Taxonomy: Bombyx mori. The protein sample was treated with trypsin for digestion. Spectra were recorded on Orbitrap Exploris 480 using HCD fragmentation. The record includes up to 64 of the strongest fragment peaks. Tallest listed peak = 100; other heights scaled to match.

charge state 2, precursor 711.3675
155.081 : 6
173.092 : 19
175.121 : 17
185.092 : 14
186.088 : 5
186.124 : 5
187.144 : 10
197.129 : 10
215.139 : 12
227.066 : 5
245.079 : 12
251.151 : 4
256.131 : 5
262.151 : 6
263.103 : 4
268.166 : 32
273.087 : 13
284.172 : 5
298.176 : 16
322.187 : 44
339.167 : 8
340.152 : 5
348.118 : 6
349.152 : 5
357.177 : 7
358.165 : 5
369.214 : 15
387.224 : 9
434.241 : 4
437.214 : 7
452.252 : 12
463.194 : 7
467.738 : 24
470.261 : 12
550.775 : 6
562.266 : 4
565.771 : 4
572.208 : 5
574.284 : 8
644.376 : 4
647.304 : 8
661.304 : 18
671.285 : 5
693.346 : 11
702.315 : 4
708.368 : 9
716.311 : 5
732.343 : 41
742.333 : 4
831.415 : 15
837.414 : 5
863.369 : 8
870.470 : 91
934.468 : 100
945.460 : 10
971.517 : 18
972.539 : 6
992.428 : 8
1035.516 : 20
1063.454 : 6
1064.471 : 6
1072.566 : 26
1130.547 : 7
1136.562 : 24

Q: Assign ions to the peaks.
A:
175.121 y1
262.151 y2
708.368 y6
837.414 y7
934.468 y8
467.738 y8^2
1035.516 y9
1136.562 y10
173.092 b2
387.224 b4
644.376 y6-CH4SO
870.470 y8-CH4SO
971.517 y9-CH4SO
1072.566 y10-CH4SO
155.081 b2-H2O
268.166 b3-H2O
369.214 b4-H2O
470.261 b5-H2O

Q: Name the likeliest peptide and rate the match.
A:
1. ATITTPETM(ox)VVSR | very strong, 99%

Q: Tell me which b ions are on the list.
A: b2 and b4.